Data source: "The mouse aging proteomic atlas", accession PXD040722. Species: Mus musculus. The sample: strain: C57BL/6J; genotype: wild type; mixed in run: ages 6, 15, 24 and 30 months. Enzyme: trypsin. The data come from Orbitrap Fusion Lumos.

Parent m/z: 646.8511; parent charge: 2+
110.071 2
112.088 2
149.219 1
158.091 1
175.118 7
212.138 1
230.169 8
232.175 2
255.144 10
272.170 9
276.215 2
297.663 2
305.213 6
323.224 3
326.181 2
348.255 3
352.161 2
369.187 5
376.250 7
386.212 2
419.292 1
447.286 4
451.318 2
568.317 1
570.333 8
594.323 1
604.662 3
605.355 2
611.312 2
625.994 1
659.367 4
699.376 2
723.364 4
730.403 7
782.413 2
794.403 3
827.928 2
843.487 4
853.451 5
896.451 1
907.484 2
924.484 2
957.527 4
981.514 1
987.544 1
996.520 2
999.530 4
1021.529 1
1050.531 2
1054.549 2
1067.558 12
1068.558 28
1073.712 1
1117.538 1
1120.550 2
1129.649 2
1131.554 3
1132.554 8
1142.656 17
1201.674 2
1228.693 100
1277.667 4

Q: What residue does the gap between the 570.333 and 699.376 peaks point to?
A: Observed difference: 129.043. Matching residue: glutamate (E). Residue mass: 129.043.

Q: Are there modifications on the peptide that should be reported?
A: Modified: yes (a TMTpro tag on the N-terminus and oxidation on M3).

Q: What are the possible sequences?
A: [TMTpro]-AAM[Oxidation]EAINPR, probability 99%

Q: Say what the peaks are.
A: 112.088 immonium R-NH3, 158.091 y1-NH3+, 175.118 y1+, 255.144 y2-NH3+, 272.170 y2+, 305.213 tag ion, 348.255 a1+, 369.187 y3-NH3+, 376.250 b1+, 386.212 y3+, 419.292 a2+, 447.286 b2+, 570.333 y5+, 594.323 b3+, 659.367 b4-CH4SO+, 699.376 y6+, 723.364 b4+, 730.403 b5-CH4SO+, 782.413 y7-CH4SO+, 794.403 b5+, 843.487 b6-CH4SO+, 853.451 y8-CH4SO+, 907.484 b6+, 957.527 b7-CH4SO+, 1021.529 b7+

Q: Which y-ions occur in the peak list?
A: y1, y2, y3, y5 and y6.

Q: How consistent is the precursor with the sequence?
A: Theoretical m/z 646.8512; mass error -0.2 ppm.

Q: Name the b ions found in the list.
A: b1, b2, b3, b4, b5, b6 and b7.

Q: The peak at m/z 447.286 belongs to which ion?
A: It is b2+ at m/z 447.286: the first 2 residues (AA), charge 1+.